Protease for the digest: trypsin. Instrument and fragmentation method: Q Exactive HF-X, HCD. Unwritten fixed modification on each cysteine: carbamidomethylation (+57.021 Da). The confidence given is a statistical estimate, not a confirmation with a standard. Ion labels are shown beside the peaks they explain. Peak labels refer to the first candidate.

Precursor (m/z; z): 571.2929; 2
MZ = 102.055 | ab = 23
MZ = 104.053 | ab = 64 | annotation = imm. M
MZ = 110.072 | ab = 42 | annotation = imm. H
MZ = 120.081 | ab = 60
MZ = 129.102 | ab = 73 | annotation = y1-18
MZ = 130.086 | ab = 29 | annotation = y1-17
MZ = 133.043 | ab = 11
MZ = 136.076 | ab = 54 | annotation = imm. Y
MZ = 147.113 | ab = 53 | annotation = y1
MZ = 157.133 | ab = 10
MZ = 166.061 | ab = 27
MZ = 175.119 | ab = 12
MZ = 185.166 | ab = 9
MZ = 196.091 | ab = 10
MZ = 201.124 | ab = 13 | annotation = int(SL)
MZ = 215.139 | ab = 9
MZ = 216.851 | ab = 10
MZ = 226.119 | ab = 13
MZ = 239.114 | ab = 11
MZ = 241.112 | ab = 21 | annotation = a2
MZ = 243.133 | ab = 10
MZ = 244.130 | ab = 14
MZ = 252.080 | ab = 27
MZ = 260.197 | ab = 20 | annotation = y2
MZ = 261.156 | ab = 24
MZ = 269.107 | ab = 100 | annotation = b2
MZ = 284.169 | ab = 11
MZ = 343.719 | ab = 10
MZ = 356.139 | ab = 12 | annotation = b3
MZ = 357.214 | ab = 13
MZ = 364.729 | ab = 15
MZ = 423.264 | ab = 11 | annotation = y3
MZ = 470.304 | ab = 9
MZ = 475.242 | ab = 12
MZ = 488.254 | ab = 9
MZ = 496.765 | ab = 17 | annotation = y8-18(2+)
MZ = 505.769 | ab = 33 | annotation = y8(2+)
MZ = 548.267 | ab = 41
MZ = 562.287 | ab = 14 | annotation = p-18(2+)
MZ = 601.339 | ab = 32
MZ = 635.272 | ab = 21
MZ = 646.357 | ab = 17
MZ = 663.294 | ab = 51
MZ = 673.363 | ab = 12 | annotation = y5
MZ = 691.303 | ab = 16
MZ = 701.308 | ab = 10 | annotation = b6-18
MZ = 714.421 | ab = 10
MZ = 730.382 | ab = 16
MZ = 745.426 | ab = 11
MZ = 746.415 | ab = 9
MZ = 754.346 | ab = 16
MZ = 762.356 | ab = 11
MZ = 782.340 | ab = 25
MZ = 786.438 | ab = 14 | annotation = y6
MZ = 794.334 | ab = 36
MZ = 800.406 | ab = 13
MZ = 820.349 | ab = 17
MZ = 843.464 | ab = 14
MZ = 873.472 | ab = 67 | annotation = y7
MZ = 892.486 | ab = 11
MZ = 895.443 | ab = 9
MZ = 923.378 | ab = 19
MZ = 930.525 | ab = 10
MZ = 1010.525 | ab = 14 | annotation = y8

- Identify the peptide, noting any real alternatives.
  MHSLSYYLK
Conf.: 0.90
Apparently also in the isolation window: NRGFCFLEYEDHK, charge 3, m/z 572.26; its peaks: b4 475.242, b5 635.272, y5 691.303, b6 782.340, y6 820.349